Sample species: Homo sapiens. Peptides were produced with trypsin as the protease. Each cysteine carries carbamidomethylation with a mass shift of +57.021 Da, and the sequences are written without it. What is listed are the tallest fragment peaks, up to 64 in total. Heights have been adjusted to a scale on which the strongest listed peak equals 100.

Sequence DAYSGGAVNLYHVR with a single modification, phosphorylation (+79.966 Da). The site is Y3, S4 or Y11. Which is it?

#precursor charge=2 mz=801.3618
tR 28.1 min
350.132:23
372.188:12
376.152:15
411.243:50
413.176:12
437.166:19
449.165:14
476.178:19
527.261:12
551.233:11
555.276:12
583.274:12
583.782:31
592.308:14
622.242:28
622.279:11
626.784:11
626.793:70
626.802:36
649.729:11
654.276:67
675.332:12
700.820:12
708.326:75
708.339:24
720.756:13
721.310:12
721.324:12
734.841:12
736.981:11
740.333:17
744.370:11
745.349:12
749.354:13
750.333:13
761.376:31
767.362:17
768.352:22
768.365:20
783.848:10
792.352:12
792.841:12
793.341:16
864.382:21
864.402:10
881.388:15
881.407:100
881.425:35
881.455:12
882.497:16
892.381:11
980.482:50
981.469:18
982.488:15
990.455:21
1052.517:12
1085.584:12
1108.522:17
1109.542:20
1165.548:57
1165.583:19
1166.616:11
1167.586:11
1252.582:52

What is seen for y4 at 654.276, y6 at 881.407 and y10 at 1165.548 fits Y11 and does not fit S4. Putting the modification on Y11 matches y11^2 at 626.793, y4 at 654.276 and y6 at 881.407; putting it on Y3 does not. The modification is placed on Y11, which gives DAYSGGAVNLY(+79.97)HVR.

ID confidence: very strong, 99%
Fragment annotation:
| m/z | ion |
|---|---|
| 881.407 | y6 |
| 708.326 | y12^2 |
| 626.793 | y11^2 |
| 654.276 | y4 |
| 1165.548 | y10 |
| 1252.582 | y11 |
| 411.243 | y3 |
| 980.482 | y7 |
| 622.242 | b7 |
| 350.132 | b3 |
| 864.382 | y6-NH3 |
| 476.178 | b5-H2O |
| 437.166 | b4 |
| 1108.522 | y9 |
| 767.362 | y5 |
| 793.341 | prec-NH3^2 M+1 |
| 750.333 | y5-NH3 |
| 721.310 | b8 |
| 792.352 | prec-H2O^2 |
| 583.274 | y10^2 |
| 734.841 | y13-H2O^2 |
| 792.841 | prec-NH3^2 |